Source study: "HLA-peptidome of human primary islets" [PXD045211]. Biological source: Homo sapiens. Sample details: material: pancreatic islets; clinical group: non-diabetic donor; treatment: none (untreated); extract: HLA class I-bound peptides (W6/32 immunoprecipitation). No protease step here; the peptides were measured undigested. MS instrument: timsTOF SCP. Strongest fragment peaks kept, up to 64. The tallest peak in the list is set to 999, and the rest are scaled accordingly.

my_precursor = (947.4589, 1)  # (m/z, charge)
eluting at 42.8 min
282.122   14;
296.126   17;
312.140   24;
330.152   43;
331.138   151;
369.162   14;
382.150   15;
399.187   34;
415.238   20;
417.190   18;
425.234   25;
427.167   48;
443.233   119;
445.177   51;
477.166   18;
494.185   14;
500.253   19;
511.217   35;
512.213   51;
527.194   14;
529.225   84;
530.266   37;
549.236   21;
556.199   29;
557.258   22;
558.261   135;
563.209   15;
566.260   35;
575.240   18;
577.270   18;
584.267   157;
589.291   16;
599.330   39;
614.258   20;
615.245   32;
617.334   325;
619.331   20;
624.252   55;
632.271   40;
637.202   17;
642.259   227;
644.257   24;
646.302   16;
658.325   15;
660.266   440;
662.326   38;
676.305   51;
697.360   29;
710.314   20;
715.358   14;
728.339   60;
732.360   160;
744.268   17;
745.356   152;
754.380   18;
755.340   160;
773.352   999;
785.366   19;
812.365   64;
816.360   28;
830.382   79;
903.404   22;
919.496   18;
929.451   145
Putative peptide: SQDPTMIGV
P(correct): 0.99
PTMs: none
Elemental formula: C39H66N10O15S
Error: +9.1 ppm
Bond coverage: 6 of 8
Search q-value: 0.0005
From protein: 26S proteasome non-ATPase regulatory subunit 5 (PSMD5, Q16401)
Species: Homo sapiens
Peak labels: 312.140 = PTM-H2O internal | 330.152 = PTM internal | 443.233 = PTMI internal | 445.177 = DPTM internal | 500.253 = PTMIG internal | 511.217 = b(5)-H2O | 529.225 = b(5) | 599.330 = y(6)-H2O | 617.334 = y(6) | 632.271 = a(6) | 642.259 = b(6)-H2O | 660.266 = b(6) | 732.360 = y(7) | 745.356 = a(7) | 755.340 = b(7)-H2O | 773.352 = b(7) | 812.365 = b(8)-H2O | 830.382 = b(8) | 929.451 = prec-H2O